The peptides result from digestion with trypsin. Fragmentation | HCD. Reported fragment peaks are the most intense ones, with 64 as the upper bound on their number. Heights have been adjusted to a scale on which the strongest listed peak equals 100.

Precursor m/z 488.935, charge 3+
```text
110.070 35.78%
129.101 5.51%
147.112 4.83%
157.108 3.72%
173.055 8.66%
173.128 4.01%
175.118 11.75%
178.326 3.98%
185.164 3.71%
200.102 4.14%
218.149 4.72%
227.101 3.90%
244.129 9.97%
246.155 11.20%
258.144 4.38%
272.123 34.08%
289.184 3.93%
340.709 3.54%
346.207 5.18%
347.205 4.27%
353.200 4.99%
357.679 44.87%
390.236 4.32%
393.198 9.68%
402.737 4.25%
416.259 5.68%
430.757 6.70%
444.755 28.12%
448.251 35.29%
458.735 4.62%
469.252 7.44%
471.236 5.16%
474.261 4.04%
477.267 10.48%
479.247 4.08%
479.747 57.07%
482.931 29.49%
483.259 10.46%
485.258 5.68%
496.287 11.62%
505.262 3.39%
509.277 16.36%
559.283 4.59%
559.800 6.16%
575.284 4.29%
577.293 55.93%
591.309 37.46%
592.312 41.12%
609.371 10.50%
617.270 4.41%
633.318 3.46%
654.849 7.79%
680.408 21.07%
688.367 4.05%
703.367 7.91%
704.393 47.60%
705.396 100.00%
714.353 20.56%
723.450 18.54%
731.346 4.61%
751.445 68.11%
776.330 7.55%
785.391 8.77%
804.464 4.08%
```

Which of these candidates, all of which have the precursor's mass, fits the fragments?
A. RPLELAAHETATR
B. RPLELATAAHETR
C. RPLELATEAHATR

(A)
For the b and y ions, the match counts are 18 for A, 9 for B and 11 for C.

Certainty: almost certain, 99%
Annotation: imm. H = 110.070, y1-H2O = 157.108, y1 = 175.118, b6²⁺ = 340.709, y3 = 347.205, y6²⁺ = 357.679, y7²⁺ = 393.198, b8²⁺ = 444.755, y4 = 448.251, p-H2O³⁺ = 482.931, p-NH3³⁺ = 483.259, y9²⁺ = 485.258, b4 = 496.287, b9²⁺ = 509.277, y5-H2O = 559.283, b10²⁺ = 559.800, y5 = 577.293, b5 = 609.371, y12²⁺ = 654.849, b6 = 680.408, y6 = 714.353, a7 = 723.450, b7 = 751.445, y7 = 785.391
Another precursor seems to contribute: DGVLNSTAAK, 2+, precursor 488.26. Ions: y1 = 147.112, b2 = 173.055, y2 = 218.149, b3 = 272.123, y4 = 390.236, y5 = 477.267, y6 = 591.309, y7 = 704.393